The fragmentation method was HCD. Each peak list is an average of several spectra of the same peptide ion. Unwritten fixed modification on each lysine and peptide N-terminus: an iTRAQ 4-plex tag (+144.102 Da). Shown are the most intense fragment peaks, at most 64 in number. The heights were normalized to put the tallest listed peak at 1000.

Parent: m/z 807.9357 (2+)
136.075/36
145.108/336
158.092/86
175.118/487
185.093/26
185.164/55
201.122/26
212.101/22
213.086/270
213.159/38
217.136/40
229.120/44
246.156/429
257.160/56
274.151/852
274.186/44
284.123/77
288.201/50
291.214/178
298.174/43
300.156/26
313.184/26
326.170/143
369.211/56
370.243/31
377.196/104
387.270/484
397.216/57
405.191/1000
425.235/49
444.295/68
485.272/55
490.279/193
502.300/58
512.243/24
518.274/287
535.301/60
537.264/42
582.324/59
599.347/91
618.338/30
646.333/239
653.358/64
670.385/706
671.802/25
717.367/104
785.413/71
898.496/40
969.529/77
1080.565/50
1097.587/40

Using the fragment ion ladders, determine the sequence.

The neutral mass calculated from the precursor m/z 807.9357 and charge 2+ is 1613.857 Da.

y series read C-terminus first; origin at water plus a proton (19.018):
y1 175.118: +156.100 = R
y2 274.186: +99.068 = V
y3 387.270: +113.084 = L/I
y4 502.300: +115.030 = D
y5 599.347: +97.047 = P
y6 670.385: +71.038 = A
y7 785.413: +115.028 = D
y8 898.496: +113.083 = L/I
y9 969.529: +71.033 = A
y10 1097.587: +128.058 = Q
The last y ion falls 517.28 short of MH+, which corresponds to an unread stretch

The b ladder begins at 1.007 (a proton) and is read from the N-terminus:
b1 274.151: +273.144 = E with the terminal +144.10
b2 405.191: +131.040 = M
b3 518.274: +113.083 = L/I
b4 646.333: +128.059 = Q
b5 717.367: +71.034 = A

We match the spectrum to EMIQAIDAPDIVR, calculated mass 1613.857 Da. The ladders do not distinguish L from I.

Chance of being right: 99%
Labelled peaks:
145.108: tag ion
158.092: y1-NH3
175.118: y1
185.093: internal-PD-CO
185.164: internal-IV-CO
201.122: internal-ID-CO
213.086: internal-PD
213.159: internal-IV
229.120: internal-ID
246.156: a1
257.160: y2-NH3
274.151: b1
274.186: y2
284.123: internal-DAP
300.156: internal-AID
313.184: internal-IQA
326.170: internal-PDI
370.243: y3-NH3
377.196: a2
387.270: y3
405.191: b2
425.235: internal-PDIV
485.272: y9(2+)
490.279: a3
502.300: y4
518.274: b3
582.324: y5-NH3
599.347: y5
618.338: a4
646.333: b4
653.358: y6-NH3
670.385: y6
717.367: b5
785.413: y7
898.496: y8
969.529: y9
1080.565: y10-NH3
1097.587: y10